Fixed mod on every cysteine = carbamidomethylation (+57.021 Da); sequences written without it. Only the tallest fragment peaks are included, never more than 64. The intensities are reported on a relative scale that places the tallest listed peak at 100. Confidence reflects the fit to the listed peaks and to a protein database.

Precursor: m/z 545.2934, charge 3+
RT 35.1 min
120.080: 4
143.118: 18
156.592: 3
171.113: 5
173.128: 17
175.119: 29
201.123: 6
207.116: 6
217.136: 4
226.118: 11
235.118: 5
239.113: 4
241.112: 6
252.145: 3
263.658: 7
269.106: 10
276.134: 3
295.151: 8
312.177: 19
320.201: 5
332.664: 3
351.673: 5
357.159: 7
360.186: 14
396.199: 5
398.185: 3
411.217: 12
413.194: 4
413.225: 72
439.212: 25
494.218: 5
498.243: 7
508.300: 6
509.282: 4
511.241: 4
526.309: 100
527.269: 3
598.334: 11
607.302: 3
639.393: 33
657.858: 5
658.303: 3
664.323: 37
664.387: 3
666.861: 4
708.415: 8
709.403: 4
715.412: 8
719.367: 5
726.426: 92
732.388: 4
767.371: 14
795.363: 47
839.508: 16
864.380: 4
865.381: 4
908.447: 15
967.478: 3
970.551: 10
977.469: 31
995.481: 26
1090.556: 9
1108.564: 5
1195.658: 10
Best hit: GLMHPQMLSILTHR (prob. 0.99)
Calculated monoisotopic mass: 1632.8592 Da
Precursor error: -0.5 ppm
Cleavages seen: 11 of 13
Stretches of unproven order: G1-L2, P5-Q6
Peak annotations:
526.309,y4+
726.426,y6+
413.225,y3+
795.363,b7+
664.323,b6+
639.393,y5+
977.469,b9-H2O+
175.119,y1+
995.481,b9+
439.212,b4+
312.177,y2+
143.118,a2+
173.128,internal LS-CO
839.508,y7+
908.447,b8+
767.371,a7+
411.217,a4+
598.334,y10++
226.118,internal PQ
1195.658,y10+
269.106,internal MH
970.551,y8+
1090.556,b10-H2O+
708.415,y6-H2O+
295.151,y2-NH3+
263.658,y4++
357.159,internal PQM
498.243,b9++
207.116,y3++
201.123,internal LS
508.300,y4-H2O+
241.112,internal MH-CO
657.858,y11-H2O++
1108.564,b10+
396.199,y3-NH3+
494.218,internal MHPQ
235.118,internal HP
171.113,b2+
320.201,y5++
709.403,y6-NH3+
666.861,y11++
239.113,internal TH
732.388,y12++
509.282,y4-NH3+
967.478,a9+
332.664,b6++
156.592,y2++
398.185,b7++

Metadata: The proteins were cleaved with trypsin. Spectra were acquired on Orbitrap Fusion.